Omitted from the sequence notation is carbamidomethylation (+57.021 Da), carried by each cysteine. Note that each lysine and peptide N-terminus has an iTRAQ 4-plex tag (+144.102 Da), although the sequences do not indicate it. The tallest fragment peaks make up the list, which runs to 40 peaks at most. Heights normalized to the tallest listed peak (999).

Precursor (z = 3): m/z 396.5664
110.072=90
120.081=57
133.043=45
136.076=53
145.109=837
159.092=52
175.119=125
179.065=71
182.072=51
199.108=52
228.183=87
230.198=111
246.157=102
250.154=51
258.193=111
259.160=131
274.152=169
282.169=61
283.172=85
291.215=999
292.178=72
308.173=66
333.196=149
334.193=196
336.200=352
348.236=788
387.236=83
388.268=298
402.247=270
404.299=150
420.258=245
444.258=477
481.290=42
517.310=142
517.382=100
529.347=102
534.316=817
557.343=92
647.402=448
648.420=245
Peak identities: 291.215 is y1, 420.258 is y2, 517.310 is y3, 259.160 is y3^2, 274.152 is b1, 387.236 is b2, 444.258 is b3, 557.343 is b4, 402.247 is y2-18, 250.154 is y3-18^2, 246.157 is a1, 529.347 is a4, 145.109 is whole tag
ID: ELGLNPEK (99%)
PTMs: only the fixed ones | Chemical formula: C47[13C]6H90N12[15N]2O16 | Theoretical neutral mass: 1186.6801 Da | Error: -2.3 ppm | Backbone bonds with an ion: 7 of 7 | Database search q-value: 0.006 | Precursor neutral mass: 1186.677 Da

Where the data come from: The sample was obtained from Mus musculus. Cleavage enzyme: trypsin. The peptides were measured on Q Exactive.